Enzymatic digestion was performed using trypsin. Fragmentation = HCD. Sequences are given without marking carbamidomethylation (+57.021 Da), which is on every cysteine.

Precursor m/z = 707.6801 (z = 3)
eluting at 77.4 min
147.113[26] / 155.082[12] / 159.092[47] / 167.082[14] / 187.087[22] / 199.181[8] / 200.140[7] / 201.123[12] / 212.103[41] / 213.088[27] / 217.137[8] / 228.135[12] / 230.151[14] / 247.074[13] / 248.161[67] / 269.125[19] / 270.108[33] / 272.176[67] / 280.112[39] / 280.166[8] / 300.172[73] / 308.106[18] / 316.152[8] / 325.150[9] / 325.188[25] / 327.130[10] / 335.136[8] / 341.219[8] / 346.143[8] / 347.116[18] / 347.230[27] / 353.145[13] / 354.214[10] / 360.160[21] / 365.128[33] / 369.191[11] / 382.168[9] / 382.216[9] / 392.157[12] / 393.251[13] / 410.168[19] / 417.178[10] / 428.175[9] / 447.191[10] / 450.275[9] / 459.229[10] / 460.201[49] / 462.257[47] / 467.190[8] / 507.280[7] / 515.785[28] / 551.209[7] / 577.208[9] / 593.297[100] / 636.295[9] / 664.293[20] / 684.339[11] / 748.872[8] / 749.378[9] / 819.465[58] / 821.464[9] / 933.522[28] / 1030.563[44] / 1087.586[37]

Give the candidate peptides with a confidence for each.
  IWCFGPDGTGPNLLMDVTK, 0.99

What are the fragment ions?
147.11 y1
155.08 int. GP
159.09 W immonium
200.14 int. NL-CO
201.12 int. VT
212.10 int. PN
213.09 int. PD
228.14 int. NL
230.15 y2-H2O
247.07 int. MD
248.16 y2
269.13 int. GPN
270.11 int. GPD
272.18 a2
280.11 int. CF-CO
300.17 b2
308.11 int. CF
316.15 int. DVT
325.19 int. PNL
327.13 int. GPDG
341.22 int. NLL
346.14 int. MDV
347.12 int. WC
347.23 y3
360.16 int. LMD
365.13 int. CFG
417.18 int. FGPD
428.18 int. PDGTG
447.19 int. MDVT
459.23 int. LMDV
460.20 b3
462.26 y4
515.79 y9^2
551.21 int. WCFG
593.30 y5
636.30 a5
664.29 b5
684.34 int. PNLLMD
748.87 y15-H2O^2
749.38 y15-H2O^2 13C
819.47 y7
1030.56 y9
1087.59 y10

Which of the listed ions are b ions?
b2, b3 and b5.